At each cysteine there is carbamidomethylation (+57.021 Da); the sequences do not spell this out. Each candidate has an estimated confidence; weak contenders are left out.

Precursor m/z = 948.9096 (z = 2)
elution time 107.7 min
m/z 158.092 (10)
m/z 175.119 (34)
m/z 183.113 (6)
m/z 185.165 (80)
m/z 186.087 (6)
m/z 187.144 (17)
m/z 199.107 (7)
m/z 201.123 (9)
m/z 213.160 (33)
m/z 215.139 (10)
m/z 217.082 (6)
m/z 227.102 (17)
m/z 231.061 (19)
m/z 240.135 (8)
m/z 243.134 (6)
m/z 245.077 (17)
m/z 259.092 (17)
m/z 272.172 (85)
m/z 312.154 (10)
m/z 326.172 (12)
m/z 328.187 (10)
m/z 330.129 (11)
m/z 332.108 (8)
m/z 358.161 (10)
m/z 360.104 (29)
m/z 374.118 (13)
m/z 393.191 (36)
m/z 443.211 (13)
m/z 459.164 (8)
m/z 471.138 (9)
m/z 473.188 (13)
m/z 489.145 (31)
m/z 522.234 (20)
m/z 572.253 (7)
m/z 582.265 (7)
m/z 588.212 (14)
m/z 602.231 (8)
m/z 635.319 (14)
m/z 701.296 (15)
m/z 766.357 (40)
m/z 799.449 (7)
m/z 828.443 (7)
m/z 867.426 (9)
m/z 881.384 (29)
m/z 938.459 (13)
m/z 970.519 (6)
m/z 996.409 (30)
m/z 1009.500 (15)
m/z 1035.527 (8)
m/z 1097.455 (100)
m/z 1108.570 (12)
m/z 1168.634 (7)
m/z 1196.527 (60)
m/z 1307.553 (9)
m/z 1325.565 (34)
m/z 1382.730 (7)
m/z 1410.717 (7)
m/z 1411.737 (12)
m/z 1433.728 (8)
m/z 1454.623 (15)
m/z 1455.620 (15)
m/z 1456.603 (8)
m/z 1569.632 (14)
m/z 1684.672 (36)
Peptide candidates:
#1 LVDDEEVTDDMLESMR [confident, 99%]
Calculated mass: 1895.8129 Da
Bond coverage: 13 of 15
Source protein: Transcriptional regulator, putative (SPO0614, Q5LVT1)
Location: 104-119
Taxon: Ruegeria pomeroyi
Ions assigned:
ion	m/z
y1-NH3+	158.092
y1+	175.119
internal VT-H2O	183.113
a2+	185.165
internal VT	201.123
b2+	213.160
internal LE-CO	215.139
internal TD	217.082
internal DD	231.061
internal LE	243.134
internal DE	245.077
internal EE	259.092
b3+	328.187
internal VDD	330.129
internal TDD	332.108
internal EEV	358.161
internal DDE	360.104
internal DEE	374.118
y3+	393.191
b4+	443.211
internal DEEV	473.188
internal DDEE	489.145
y4+	522.234
b5+	572.253
y5+	635.319
b6+	701.296
y6+	766.357
y7+	881.384
y8+	996.409
y9+	1097.455
y10+	1196.527
y11-H2O+	1307.553
y11+	1325.565
y12+	1454.623
y12+ iso1	1455.620
y13+	1569.632
y14+	1684.672

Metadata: Organisms in this study: Alteromonas macleodii and Ruegeria pomeroyi DSS-3. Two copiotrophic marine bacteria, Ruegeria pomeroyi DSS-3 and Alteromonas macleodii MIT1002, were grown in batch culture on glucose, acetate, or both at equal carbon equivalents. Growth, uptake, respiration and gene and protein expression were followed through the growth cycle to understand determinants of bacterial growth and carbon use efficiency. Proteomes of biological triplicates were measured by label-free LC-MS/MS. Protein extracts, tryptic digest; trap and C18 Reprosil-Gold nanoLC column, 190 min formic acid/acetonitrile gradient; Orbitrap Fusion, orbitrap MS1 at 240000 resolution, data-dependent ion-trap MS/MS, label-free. Sample conditions: strain: DSS-3; material: cells; medium: glucose + acetate. Proteins were proteolysed with trypsin. The mass spectrometer used for acquisition was Orbitrap Fusion.